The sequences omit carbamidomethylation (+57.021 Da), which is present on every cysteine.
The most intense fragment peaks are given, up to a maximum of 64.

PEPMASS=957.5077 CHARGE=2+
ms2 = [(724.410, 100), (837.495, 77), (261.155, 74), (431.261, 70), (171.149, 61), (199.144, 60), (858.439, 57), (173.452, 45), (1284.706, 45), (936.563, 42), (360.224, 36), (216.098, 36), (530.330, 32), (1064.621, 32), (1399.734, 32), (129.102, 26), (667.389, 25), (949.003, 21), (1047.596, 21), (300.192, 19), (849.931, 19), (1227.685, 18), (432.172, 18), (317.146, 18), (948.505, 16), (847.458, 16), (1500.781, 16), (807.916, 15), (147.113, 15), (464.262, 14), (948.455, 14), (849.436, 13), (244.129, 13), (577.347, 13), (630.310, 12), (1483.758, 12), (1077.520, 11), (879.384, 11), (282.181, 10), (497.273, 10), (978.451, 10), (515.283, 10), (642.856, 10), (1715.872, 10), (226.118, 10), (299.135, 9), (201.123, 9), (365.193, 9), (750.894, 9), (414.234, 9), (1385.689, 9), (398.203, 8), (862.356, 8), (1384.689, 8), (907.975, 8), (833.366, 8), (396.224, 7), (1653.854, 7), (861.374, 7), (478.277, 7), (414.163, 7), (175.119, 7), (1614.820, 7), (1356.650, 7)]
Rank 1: VVTNTDGYQVIGHVAVNK
Confidence: firm
Other candidates: none
Calculated monoisotopic mass: 1913.0007 Da; Precursor error: +0.1 ppm; Share of listed intensity explained: 88%; Protein match: Uncharacterized protein (SMUL_1720, A0AA86DZX3); Protein positions: 4-21; Organism: Sulfurospirillum multivorans; Neutral mass: 1913.001 Da
Peak annotations: 129.102: y1-H2O, 147.113: y1, 171.149: a2, 199.144: b2, 201.123: VT internal, 216.098: TN internal, 244.129: y2-NH3, 261.155: y2, 282.181: b3-H2O, 299.135: TNT-H2O internal, 300.192: b3, 317.146: TNT internal, 360.224: y3, 365.193: GHVA internal, 396.224: b4-H2O, 414.234: b4, 431.261: y4, 432.172: TNTD internal, 497.273: b5-H2O, 515.283: b5, 530.330: y5, 630.310: b6, 642.856: y12++, 667.389: y6, 724.410: y7, 750.894: y14++, 807.916: y15++, 833.366: b8-NH3, 837.495: y8, 849.436: y16-H2O++, 849.931: y16-NH3++, 858.439: y16++, 907.975: y17++, 936.563: y9, 948.505: precursor-H2O++, 949.003: precursor-NH3++, 978.451: b9, 1047.596: y10-NH3, 1064.621: y10, 1077.520: b10, 1227.685: y11, 1284.706: y12, 1384.689: b13, 1385.689: b13 isotope, 1399.734: y13, 1483.758: b14, 1500.781: y14, 1614.820: y15, 1653.854: b16, 1715.872: y16

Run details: The study's record names Sulfurospirillum multivorans and Sulfurospirillum cavolei NBRC 109482. Sample conditions: material: cells; extract: crude extract, short SDS gel cleanup. enzyme=trypsin. The measurements used Orbitrap Fusion as the mass spectrometer and HCD for fragmentation.